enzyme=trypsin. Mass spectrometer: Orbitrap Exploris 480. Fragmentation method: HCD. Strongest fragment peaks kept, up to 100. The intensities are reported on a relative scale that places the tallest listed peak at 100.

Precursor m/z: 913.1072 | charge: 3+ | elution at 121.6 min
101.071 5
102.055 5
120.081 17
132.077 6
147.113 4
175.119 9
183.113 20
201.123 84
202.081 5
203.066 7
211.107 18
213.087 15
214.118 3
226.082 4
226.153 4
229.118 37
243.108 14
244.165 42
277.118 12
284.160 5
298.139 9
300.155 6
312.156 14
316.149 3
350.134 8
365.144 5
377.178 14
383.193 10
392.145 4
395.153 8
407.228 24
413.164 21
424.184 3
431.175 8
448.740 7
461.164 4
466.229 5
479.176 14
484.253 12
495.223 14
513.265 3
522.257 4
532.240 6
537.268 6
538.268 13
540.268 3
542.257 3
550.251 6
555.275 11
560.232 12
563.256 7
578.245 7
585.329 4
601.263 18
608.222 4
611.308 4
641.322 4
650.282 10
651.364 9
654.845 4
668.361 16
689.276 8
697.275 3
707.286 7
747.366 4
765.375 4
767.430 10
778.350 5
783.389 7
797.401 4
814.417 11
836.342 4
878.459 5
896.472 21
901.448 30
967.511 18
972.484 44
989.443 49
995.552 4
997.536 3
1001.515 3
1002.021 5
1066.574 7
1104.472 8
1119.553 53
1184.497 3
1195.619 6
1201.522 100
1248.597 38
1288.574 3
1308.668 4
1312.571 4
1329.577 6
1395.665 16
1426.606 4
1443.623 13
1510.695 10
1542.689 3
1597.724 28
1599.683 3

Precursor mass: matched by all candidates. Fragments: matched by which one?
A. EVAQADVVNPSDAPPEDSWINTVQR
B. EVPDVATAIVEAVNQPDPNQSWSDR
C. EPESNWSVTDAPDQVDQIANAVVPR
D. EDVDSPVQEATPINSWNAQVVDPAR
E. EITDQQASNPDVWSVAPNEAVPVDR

Answer: B
Per candidate, the matched b and y ions number 3 for A, 20 for B, 1 for C, 1 for D and 2 for E.

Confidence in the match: 0.98
Peak labels: 101.07 is immonium Q; 102.06 is a1; 175.12 is y1; 201.12 is a2; 211.11 is b2-H2O; 229.12 is b2; 300.16 is int(VEA); 312.16 is int(VPD); 377.18 is y3; 383.19 is int(PDVA); 424.18 is int(PDPN); 495.22 is y8 2+; 522.26 is b5-H2O; 540.27 is b5; 555.28 is int(PDVATA); 563.26 is y4; 601.26 is y10 2+; 611.31 is b6; 650.28 is y5; 765.38 is b8-H2O; 778.35 is y6; 783.39 is b8; 878.46 is b9-H2O; 896.47 is b9; 989.44 is y8; 995.55 is b10; 1104.47 is y9; 1184.50 is y10-NH3; 1195.62 is b12; 1201.52 is y10; 1312.57 is y11-NH3; 1329.58 is y11; 1426.61 is y12-NH3; 1443.62 is y12; 1542.69 is y13
Likely interfering peptide: EVSDFEFASYLMYPK [z=2] - 147.11 is y1; 244.17 is y2; 316.15 is b3; 407.23 is y3; 431.18 is b4; 538.27 is y4; 578.25 is b5; 707.29 is b6; 814.42 is y6; 901.45 is y7; 972.48 is y8; 1119.55 is y9; 1248.60 is y10; 1288.57 is b11; 1395.67 is y11; 1510.70 is y12; 1597.72 is y13